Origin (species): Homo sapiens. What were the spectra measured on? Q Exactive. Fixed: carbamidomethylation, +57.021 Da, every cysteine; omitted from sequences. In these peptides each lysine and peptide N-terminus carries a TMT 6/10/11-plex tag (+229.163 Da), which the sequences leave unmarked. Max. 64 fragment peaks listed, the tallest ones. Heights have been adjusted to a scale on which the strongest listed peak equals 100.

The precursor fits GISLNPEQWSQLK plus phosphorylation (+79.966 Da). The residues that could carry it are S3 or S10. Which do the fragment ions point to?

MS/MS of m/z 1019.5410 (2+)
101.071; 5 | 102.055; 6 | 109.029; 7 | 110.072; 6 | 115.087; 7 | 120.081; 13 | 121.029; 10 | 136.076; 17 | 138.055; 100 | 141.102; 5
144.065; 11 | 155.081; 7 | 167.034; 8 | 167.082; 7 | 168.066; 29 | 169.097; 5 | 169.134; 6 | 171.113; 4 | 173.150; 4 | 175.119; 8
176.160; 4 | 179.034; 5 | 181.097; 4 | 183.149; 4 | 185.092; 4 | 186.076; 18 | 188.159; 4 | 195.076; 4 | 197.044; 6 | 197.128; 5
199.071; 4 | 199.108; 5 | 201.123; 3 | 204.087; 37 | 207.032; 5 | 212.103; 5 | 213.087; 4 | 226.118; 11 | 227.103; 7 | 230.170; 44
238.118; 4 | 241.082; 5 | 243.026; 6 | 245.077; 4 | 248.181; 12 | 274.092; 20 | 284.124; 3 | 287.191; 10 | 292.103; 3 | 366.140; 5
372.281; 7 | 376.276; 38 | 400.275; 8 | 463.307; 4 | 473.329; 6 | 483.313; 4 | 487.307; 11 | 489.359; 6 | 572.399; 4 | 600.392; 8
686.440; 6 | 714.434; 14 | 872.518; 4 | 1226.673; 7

A modification at S10 accounts for b3 at 487.307 and b5 at 714.434, whereas one at S3 does not. Modification site S10, peptide GISLNPEQWS[+79.9663]QLK.

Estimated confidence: high, 99%
Annotated peaks:
101.07 → imm Q
102.06 → imm E
230.17 → cleaved tag
287.19 → b1
372.28 → a2
376.28 → y1
400.28 → b2
487.31 → b3
489.36 → y2
572.40 → a4
600.39 → b4
686.44 → y4-98
714.43 → b5
872.52 → y5-98
1226.67 → y8-98